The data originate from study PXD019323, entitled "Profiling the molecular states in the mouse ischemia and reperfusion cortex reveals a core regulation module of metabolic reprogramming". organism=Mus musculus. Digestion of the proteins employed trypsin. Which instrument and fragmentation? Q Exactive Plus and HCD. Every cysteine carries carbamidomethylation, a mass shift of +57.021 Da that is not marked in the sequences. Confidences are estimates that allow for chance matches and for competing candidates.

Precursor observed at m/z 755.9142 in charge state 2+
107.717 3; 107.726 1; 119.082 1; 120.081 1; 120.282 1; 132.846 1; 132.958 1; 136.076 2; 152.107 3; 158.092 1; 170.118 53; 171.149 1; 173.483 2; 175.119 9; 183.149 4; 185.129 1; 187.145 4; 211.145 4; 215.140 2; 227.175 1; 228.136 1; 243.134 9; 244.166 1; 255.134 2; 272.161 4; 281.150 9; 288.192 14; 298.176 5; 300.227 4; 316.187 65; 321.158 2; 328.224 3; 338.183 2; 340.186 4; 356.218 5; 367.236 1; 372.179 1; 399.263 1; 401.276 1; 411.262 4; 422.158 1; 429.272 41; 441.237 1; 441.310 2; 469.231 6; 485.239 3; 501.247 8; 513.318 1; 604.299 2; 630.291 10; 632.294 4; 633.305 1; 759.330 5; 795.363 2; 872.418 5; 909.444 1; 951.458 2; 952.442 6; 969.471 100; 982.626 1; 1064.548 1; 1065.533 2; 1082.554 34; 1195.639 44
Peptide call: TK[hydroxyisobutyryl]LLPLEEYYR
Probability correct: 90%
Molecular formula: C71H111N15O21
Calculated monoisotopic mass: 1509.8079 Da
Mass error: +3.9 ppm
Bonds covered: 9 of 10
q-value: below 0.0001
Source protein: EH domain-containing protein 3 (Ehd3, Q9QXY6)
Protein positions: 31-41
Neutral mass: 1509.814 Da
Explained peaks:
- y_7, 969.471
- b_2, 316.187
- y_9, 1195.639
- b_3, 429.272
- y_8, 1082.554
- a_2, 288.192
- y_4, 630.291
- y_1, 175.119
- internal LE, 243.134
- y_3, 501.247
- y_7-NH3, 952.442
- internal PLEE, 469.231
- y_5, 759.330
- y_6, 872.418
- b_2-H2O, 298.176
- internal LP, 211.145
- internal LP-CO, 183.149
- b_3-H2O, 411.262
- internal PLE, 340.186
- internal PLEEY, 632.294
- internal K[hydroxyisobutyryl]L-CO, 300.227
- y_7^2, 485.239
- internal K[hydroxyisobutyryl]L, 328.224
- y_2, 338.183
- y_2-NH3, 321.158
- internal LE-CO, 215.140
- imm. Y, 136.076
- internal PLEEYY, 795.363
- y_7-H2O, 951.458
- y_8-NH3, 1065.533
- internal K[hydroxyisobutyryl]LL, 441.310
- y_1-NH3, 158.092
- internal LEE, 372.179
- internal EEY, 422.158
- internal LL, 227.175
- y_8-H2O, 1064.548
- a_3, 401.276